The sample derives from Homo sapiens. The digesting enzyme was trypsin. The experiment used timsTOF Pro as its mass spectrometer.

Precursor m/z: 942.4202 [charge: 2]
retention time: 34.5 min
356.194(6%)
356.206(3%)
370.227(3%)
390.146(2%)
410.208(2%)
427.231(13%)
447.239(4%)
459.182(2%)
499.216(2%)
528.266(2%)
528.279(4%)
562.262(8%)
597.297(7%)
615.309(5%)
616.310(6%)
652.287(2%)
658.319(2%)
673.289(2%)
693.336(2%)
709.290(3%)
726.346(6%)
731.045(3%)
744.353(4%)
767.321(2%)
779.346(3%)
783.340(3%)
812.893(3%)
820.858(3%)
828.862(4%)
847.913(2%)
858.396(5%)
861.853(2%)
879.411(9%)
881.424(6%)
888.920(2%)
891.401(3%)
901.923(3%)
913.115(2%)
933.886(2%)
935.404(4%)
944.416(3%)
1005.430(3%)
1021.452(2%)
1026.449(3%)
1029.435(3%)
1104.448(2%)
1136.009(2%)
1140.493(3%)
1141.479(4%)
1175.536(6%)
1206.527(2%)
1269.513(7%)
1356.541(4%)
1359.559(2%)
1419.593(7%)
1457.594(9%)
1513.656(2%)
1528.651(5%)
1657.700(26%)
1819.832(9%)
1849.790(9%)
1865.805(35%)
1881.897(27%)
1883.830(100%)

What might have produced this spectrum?
VQQATSENM(+15.99)GLM(+15.99)DNWK
ID confidence: 99%

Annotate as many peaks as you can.
ion	m/z
b(3)	356.194
b(4)-NH3	410.208
b(4)	427.231
y(3)	447.239
b(5)	528.279
y(4)	562.262
b(6)-H2O	597.297
b(6)	615.309
y(5)	709.290
b(7)-H2O	726.346
b(7)	744.353
y(14)++	828.862
b(8)	858.396
y(7)	879.411
p-NH3++	933.886
b(9)	1005.430
y(8)	1026.449
y(9)	1140.493
b(11)	1175.536
y(10)	1269.513
y(11)	1356.541
b(13)-H2O	1419.593
y(12)	1457.594
y(13)	1528.651
p	1883.830

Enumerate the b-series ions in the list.
b3, b4, b5, b6, b7, b8, b9 and b11.

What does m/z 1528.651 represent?
Ion y(13) is the peak at m/z 1528.651: the last 13 residues (ATSENMGLMDNWK), charge 1+.

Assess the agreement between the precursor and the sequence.
+3.7 ppm, based on a calculated m/z of 942.4168.

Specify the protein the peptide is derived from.
CAP-Gly domain-containing linker protein 2 (CLIP2, Q9UDT6), residues 599 to 614.